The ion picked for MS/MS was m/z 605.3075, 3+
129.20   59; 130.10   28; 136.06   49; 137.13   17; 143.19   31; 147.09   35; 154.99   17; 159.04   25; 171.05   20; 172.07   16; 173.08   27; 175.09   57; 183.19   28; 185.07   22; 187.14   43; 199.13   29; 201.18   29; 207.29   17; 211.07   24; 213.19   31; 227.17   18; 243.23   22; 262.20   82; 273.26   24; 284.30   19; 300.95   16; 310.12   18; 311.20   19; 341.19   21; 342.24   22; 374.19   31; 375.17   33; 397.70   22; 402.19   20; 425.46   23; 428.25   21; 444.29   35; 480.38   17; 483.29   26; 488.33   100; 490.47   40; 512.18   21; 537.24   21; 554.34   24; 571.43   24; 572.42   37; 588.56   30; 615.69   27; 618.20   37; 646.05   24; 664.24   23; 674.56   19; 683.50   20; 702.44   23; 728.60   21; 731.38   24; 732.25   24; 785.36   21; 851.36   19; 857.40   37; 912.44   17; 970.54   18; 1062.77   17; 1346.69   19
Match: AGEPLVNYLTSDELHR (0.90)
Modifications: none; Molecular formula: C79H124N22O27; Precursor mass error: +0.0 ppm; Matched intensity: 20%; Bonds covered: 7 of 15; Measured neutral mass: 1812.901 Da
Fragment ions: y_1 (175.09), y_3 (425.46), y_3(2+) (213.19), y_4 (554.34), y_7 (857.40), y_8 (970.54), y_11 (1346.69), b_2 (129.20), y_4-NH3 (537.24), b_7-NH3 (664.24), imm Y (136.06)

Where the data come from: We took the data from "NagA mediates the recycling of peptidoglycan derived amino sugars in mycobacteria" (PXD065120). The biological material was derived from Mycolicibacterium smegmatis. Experimental condition: material: whole cells; medium: Middlebrook 7H9; time: mid-exponential phase (OD600 0.8); genotype: wild type. Protease for the digest: trypsin. The mass spectrometer was Orbitrap Fusion. Fragment tolerance: 0.5 m/z.